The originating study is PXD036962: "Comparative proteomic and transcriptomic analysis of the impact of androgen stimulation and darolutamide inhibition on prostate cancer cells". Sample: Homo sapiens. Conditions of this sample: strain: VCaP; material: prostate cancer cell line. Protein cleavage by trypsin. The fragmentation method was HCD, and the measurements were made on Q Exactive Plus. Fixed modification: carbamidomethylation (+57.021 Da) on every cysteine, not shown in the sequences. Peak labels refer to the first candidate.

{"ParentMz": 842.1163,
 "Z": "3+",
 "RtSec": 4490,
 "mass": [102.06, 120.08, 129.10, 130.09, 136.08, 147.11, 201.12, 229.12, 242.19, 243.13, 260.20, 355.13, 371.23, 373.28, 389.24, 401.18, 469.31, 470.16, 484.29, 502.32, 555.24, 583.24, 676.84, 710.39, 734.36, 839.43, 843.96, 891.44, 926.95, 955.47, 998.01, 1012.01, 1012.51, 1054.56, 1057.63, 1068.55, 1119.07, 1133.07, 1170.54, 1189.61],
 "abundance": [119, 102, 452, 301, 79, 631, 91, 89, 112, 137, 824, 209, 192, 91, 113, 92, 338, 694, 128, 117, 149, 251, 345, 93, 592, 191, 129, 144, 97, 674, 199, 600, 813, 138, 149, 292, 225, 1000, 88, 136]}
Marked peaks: 102.06 immonium E, 129.10 y1-H2O, 130.09 y1-NH3, 147.11 y1, 242.19 y2-H2O, 243.13 internal EL, 260.20 y2, 371.23 y3-H2O, 389.24 y3, 401.18 internal RED, 484.29 b4, 502.32 y4, 676.84 b11^2, 710.39 b6, 734.36 b12^2, 839.43 b7, 891.44 b16^2, 926.95 b17^2, 955.47 b18^2, 1012.01 b19^2, 1012.51 y19-NH3^2, 1057.63 y11, 1068.55 b20^2, 1133.07 b21^2, 1189.61 b22^2
Best match: (fo)-IVSRPEELREDDVGTGAGLLEIK 60%; IVS(fo)RPEELREDDVGTGAGLLEIK 20%
Positional isomers that this scan does not fully resolve.
Measured neutral mass: 2523.327 Da